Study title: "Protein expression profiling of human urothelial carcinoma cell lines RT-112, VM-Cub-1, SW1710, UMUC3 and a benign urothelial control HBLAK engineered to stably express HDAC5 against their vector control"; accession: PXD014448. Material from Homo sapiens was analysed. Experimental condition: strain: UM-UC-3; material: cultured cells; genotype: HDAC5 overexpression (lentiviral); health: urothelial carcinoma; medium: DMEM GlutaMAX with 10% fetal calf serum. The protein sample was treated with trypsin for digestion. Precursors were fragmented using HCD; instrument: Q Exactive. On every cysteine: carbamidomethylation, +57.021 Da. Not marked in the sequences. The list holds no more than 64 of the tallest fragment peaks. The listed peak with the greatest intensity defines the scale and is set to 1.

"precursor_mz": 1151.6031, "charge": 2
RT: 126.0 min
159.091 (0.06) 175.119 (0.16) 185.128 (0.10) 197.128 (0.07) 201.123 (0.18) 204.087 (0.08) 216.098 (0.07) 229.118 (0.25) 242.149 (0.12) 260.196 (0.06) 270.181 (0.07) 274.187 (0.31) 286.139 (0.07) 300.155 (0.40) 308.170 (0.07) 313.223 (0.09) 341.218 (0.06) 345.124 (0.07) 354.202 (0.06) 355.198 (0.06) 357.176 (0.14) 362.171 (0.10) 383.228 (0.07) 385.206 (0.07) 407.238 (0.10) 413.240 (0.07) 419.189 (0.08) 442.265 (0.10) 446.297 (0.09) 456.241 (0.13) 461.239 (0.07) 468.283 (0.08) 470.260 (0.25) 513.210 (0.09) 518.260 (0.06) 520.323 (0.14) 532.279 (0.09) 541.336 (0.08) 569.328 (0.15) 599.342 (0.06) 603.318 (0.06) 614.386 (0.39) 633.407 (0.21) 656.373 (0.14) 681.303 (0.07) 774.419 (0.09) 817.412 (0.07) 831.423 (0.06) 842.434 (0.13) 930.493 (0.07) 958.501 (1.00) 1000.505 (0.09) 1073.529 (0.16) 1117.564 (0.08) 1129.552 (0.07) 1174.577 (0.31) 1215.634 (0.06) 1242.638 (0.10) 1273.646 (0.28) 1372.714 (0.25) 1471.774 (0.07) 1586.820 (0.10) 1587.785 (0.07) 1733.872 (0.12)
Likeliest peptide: DIALGVFDVVVTDPSCPASVLK
Confidence: confident
Mods: only the fixed ones
Formula: C103H168N24O33S
Theoretical neutral mass: 2301.1926 Da
Error: -0.4 ppm
Matched intensity: 64%
Bonds covered: 16 of 21
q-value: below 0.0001
Protein: TP53-binding protein 1 (TP53BP1, Q12888)
Residues whose order the peaks leave open: D1-I2, P14-S15, P17-A18, S19-V20, L21-K22
Peak labels:
185.13  internal-IA
201.12  a_2
229.12  b_2
242.15  internal-ALG
260.20  y_2
270.18  internal-LGV
300.16  b_3
341.22  internal-ALGV
345.12  internal-PSC
355.20  internal-PASV
362.17  internal-VFD
413.24  b_4
419.19  internal-GVFD
442.27  a_5
446.30  y_4
461.24  internal-VFDV
468.28  internal-PASVL
470.26  b_5
513.21  internal-PSCPA
541.34  a_6
569.33  b_6
614.39  y_6
774.42  y_7
831.42  b_8
930.49  b_9
958.50  y_9
1073.53  y_10
1174.58  y_11
1273.65  y_12
1372.71  y_13
1471.77  y_14
1586.82  y_15
1733.87  y_16